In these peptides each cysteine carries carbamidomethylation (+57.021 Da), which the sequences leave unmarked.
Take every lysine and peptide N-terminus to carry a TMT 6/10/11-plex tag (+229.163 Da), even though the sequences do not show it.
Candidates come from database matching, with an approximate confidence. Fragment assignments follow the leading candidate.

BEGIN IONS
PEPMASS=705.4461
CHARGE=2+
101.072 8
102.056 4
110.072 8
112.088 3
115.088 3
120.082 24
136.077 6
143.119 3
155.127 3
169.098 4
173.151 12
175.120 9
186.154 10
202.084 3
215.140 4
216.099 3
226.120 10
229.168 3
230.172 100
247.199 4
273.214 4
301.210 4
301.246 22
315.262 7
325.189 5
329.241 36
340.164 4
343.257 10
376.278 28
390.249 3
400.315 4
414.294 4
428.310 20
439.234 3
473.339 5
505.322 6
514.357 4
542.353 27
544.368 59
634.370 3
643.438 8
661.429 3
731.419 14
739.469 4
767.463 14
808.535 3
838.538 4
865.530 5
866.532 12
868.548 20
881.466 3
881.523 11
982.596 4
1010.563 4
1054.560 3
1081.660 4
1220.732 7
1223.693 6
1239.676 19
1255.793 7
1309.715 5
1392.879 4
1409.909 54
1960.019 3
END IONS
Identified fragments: 376.28 = y1; 544.37 = y3; 643.44 = y4; 868.55 = y6; 982.60 = y7; 1081.66 = y8; 329.24 = b1; 428.31 = b2; 542.35 = b3; 767.46 = b5; 866.53 = b6; 301.25 = a1; 400.32 = a2; 514.36 = a3; 739.47 = a5; 838.54 = a6; 325.19 = internal-PQV; 340.16 = internal-NPQ; 439.23 = internal-VNPQ; 101.07 = imm. Q; 230.17 = tag ion
Candidates, best first:
#1 VVNPQVPAK (high, 99%)
Chemical formula: C59[13C]8H114N14[15N]2O16
Calculated mass: 1408.8808 Da
Precursor error: -2.2 ppm
Matched intensity: 56%
Source protein: Probable extra-cytoplasmic solute receptor (H16_B0066, Q0K552)
Taxon: Cupriavidus necator
Neutral mass: 1408.878 Da
Termini: one end was not made by the enzyme

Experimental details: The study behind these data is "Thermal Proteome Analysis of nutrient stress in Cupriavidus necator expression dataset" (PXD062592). Material from Cupriavidus necator H16 was analysed. Experimental condition: strain: H16; material: cells. Enzyme used for proteolysis: trypsin. Acquired on Q Exactive. Fragment peaks have been charge-reduced to 1+ wherever their charge could be determined.